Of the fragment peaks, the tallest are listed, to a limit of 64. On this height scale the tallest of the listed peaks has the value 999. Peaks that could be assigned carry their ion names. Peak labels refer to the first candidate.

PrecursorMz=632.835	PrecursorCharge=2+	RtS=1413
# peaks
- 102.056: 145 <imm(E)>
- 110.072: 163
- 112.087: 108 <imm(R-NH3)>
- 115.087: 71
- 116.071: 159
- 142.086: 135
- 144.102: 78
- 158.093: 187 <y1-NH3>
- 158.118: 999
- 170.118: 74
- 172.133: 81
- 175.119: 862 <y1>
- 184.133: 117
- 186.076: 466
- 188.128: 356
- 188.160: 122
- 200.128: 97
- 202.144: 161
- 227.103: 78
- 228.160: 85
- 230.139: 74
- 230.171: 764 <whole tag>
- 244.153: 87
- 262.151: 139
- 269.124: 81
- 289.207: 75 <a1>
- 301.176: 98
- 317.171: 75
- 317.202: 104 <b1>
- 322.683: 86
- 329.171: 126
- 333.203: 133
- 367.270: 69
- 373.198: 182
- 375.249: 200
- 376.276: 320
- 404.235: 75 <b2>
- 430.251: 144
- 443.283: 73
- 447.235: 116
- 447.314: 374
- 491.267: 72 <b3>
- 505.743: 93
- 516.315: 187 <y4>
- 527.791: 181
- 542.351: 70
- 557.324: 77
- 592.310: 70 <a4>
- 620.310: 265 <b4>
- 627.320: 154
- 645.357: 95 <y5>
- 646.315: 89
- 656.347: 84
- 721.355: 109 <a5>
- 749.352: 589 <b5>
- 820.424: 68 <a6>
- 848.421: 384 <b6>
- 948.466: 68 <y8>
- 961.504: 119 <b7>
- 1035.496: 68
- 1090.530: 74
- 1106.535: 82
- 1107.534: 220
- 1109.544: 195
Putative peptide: (tmt)-SSSEEVLER [high, 99%]
Monoisotopic mass: 1263.6510 Da
Explained intensity: 38%
Bonds covered: 8 of 8
From protein: Sodium/hydrogen exchanger 7 (Slc9a7, Q8BLV3)
Organism: Mus musculus
Precursor neutral mass: 1263.655 Da
Stretches of unproven order: none

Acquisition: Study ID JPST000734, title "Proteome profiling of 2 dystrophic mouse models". Biological source: Mus musculus. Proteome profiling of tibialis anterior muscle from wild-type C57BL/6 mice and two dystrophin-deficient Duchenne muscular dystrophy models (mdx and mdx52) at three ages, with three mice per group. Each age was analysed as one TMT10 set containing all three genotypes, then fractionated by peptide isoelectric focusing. Experimental condition: strain: C57BL/6 background; material: tibialis anterior muscle; health: mixed: healthy and Duchenne muscular dystrophy models; multiplexed genotypes: wild type, mdx, mdx52 (3 mice each); fraction: IEF fraction 33. The peptides come from proteins digested with trypsin. Precursors were fragmented using HCD; instrument: Q Exactive.